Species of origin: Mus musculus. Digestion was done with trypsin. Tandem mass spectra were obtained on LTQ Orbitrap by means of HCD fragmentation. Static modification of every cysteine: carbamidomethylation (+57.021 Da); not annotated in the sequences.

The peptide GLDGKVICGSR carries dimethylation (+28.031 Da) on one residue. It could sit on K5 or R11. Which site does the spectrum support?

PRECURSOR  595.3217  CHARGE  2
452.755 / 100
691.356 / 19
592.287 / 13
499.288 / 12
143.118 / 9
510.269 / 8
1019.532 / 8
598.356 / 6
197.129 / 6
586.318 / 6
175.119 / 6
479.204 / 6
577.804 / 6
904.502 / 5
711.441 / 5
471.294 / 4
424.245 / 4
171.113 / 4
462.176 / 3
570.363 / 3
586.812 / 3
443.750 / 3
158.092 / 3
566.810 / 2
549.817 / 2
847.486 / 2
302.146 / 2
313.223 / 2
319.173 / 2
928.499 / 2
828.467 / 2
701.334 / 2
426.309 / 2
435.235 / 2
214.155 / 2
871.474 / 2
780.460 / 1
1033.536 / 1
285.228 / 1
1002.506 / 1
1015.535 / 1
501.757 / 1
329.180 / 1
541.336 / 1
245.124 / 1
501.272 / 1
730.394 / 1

K5 is the modified position, so the peptide reads GLDGK[Dimethyl]VICGSR. When tested against b5 at 499.288, y5 at 592.287 and y6 at 691.356, the placement at K5 holds and the placement at R11 does not.

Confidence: 90%
Assigned peaks:
- y8²⁺, 452.755
- y6, 691.356
- y5, 592.287
- b5, 499.288
- a2, 143.118
- y9²⁺, 510.269
- y9, 1019.532
- b6, 598.356
- precursor-H2O²⁺, 586.318
- y1, 175.119
- y4, 479.204
- y8, 904.502
- b7, 711.441
- a5, 471.294
- y7²⁺, 424.245
- b2, 171.113
- y4-NH3, 462.176
- a6, 570.363
- precursor-NH3²⁺, 586.812
- y8-H2O²⁺, 443.750
- y1-NH3, 158.092
- y10²⁺, 566.810
- y7, 847.486
- y3-NH3, 302.146
- int(GK[Dimethyl]V), 313.223
- y3, 319.173
- b9, 928.499
- int(GK[Dimethyl]VI), 426.309
- int(GK[Dimethyl]), 214.155
- b8, 871.474
- y9-NH3, 1002.506
- y9-NH3²⁺, 501.757
- int(DGK[Dimethyl]), 329.180
- y2-NH3, 245.124